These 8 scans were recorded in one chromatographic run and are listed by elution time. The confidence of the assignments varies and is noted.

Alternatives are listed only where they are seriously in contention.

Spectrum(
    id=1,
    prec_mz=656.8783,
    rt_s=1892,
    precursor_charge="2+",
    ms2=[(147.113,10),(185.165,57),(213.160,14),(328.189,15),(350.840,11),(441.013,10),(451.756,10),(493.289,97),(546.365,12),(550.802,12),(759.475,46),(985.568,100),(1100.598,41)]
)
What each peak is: 147.11 y1, 185.17 a2, 213.16 b2, 328.19 b3, 493.29 y9^2+, 546.37 y5, 550.80 y10^2+, 759.48 y7, 985.57 y9, 1100.60 y10
Proposed sequence: VLDPEGK[+27.9949]GTIKK [weak]

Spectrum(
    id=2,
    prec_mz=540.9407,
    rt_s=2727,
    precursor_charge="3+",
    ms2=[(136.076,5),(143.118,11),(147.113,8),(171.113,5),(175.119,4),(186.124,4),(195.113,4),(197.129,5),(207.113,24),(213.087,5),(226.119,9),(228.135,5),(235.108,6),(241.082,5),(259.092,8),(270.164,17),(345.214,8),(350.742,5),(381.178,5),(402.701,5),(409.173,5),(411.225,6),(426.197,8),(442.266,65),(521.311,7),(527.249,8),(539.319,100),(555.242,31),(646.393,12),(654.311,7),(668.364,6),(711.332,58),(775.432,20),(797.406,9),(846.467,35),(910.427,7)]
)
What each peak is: 143.12 int GI-CO, 147.11 y1, 171.11 int GI, 195.11 int PP, 226.12 b2, 241.08 int EE-H2O, 259.09 int EE, 270.16 y5^2+, 345.21 y3, 426.20 b4, 442.27 y4, 521.31 y5-H2O, 527.25 a5, 539.32 y5, 555.24 b5, 654.31 b6, 668.36 y6, 711.33 b7, 797.41 y7
Proposed sequence: [+57.0215]-APAEEVGIEEPPPTK [moderate]

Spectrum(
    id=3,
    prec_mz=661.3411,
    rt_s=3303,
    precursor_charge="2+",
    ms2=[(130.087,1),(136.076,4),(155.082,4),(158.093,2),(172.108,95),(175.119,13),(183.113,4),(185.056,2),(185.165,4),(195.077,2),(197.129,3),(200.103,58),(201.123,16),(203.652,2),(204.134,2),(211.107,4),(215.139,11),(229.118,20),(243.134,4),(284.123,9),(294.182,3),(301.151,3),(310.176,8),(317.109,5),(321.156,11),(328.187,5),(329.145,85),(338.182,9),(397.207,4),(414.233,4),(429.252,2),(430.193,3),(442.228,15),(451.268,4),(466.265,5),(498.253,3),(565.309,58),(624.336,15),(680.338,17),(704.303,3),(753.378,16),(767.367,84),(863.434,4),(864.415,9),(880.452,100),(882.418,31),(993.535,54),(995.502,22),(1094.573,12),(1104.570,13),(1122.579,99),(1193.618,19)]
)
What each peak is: 136.08 imm(Y), 158.09 y1-NH3, 172.11 a2, 175.12 y1, 183.11 int LS-H2O, 200.10 b2, 201.12 int LS, 215.14 int EI-CO, 243.13 int EI, 301.15 a3, 317.11 int SDN, 321.16 y2-NH3, 329.15 b3, 338.18 y2, 414.23 a4, 430.19 int LSDN, 442.23 b4, 451.27 y3, 565.31 y4, 624.34 b6-H2O, 680.34 y5, 767.37 y6, 880.45 y7, 993.54 y8, 1104.57 y9-H2O, 1122.58 y9, 1193.62 y10
Proposed sequence: [+57.0215]-AAEILSDNIYR [strong]
Formula: C57H92N16O20; Calculated mass: 1320.6674 Da

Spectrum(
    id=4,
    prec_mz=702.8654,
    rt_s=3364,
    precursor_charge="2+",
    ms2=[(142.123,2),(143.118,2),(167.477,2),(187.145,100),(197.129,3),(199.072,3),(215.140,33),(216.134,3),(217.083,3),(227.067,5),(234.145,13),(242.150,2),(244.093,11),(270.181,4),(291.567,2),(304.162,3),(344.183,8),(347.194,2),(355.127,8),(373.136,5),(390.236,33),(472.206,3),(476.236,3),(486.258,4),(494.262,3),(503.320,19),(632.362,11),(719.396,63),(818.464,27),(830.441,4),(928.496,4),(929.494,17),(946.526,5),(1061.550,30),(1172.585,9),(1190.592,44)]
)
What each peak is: 187.15 a2, 197.13 b2-H2O, 199.07 int SE-H2O, 215.14 b2, 216.13 y2-H2O, 217.08 int SE, 234.15 y2, 244.09 int DQ, 270.18 int LK[+27.9949], 344.18 b3, 355.13 int EDQ-H2O, 373.14 int EDQ, 390.24 y3, 472.21 int EDQV, 486.26 int SELK[+27.9949], 503.32 y4, 632.36 y5, 719.40 y6, 818.46 y7, 929.49 y8-NH3, 946.53 y8, 1061.55 y9, 1172.59 y10-H2O, 1190.59 y10
Proposed sequence: TLEDQVSELK[+27.9949]SK [strong]
Formula: C59H101N15O24; Calculated mass: 1403.7144 Da

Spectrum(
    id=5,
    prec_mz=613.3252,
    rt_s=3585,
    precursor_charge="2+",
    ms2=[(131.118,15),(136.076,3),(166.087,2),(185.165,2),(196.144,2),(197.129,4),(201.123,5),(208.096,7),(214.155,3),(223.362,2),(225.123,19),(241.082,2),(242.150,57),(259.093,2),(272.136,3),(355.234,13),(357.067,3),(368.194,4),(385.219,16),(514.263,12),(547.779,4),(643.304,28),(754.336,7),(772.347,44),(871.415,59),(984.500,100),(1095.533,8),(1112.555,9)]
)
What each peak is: 214.16 a2, 225.12 b2-NH3, 241.08 int EE-H2O, 242.15 b2, 259.09 int EE, 272.14 y2, 355.23 b3, 368.19 y3-NH3, 385.22 y3, 514.26 y4, 547.78 y9-H2O^2+, 643.30 y5, 754.34 y6-H2O, 772.35 y6, 871.42 y7, 984.50 y8, 1095.53 y9-NH3, 1112.56 y9
Proposed sequence: IQLVEEELD[-18.0106]R [strong]
Formula: C53H88N14O19; Calculated mass: 1224.6350 Da

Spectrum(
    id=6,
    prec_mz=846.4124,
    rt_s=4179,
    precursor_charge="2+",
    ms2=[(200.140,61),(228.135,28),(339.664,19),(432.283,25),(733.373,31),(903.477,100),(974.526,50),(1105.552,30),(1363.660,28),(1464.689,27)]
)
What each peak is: 200.14 a2, 228.14 b2, 432.28 y4, 733.37 y6, 903.48 y8, 974.53 y9, 1105.55 y10, 1363.66 y12, 1464.69 y13
Proposed sequence: NLTEEMAGLDE[+57.0215]TIAK [weak]; else NLTEEMAGLD[+57.0215]ETIAK [very weak]
These differ only in where the modification sits.

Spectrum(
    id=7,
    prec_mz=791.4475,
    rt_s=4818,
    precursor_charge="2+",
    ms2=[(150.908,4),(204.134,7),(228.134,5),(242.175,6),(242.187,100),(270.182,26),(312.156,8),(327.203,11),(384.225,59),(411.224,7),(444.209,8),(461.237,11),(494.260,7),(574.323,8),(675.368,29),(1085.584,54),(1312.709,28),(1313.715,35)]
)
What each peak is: 204.13 y2, 228.13 int LGG, 242.19 a2, 270.18 b2, 312.16 int PDV, 327.20 b3, 384.23 b4, 411.22 int PDVV, 444.21 y4-NH3, 461.24 y4, 574.32 y5, 675.37 y6, 1085.58 y10, 1312.71 y13, 1313.72 y13 iso1
Proposed sequence: [+57.0215]-VLGGLPDVVTIQEGK [moderate]

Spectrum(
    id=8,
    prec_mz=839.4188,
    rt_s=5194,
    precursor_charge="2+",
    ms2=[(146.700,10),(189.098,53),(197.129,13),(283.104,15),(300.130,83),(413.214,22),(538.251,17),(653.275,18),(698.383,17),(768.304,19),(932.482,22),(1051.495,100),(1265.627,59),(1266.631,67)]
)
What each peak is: 283.10 b2-NH3, 300.13 b2, 413.21 b3, 538.25 y4, 653.28 y5, 698.38 b6, 768.30 y6, 1051.50 y9, 1265.63 y11, 1266.63 y11 iso1
Proposed sequence: [+57.0215]-NQITLALVDDEFDK [moderate]

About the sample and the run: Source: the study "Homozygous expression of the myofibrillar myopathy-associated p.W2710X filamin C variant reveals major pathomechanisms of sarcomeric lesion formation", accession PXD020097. Species sampled: Mus musculus. Laser microdissection of type I and II soleus fiber sarcoplasm; formic acid lysis, reduction/alkylation, tryptic digestion; ~200 ng peptides on UltiMate 3000 nano LC coupled to Q Exactive, label-free DDA; Mascot search, spectral counting. Sample details: material: soleus muscle fiber sarcoplasm, laser-microdissected; extract: tryptic digest. For digestion, trypsin was used. Instrument = Q Exactive.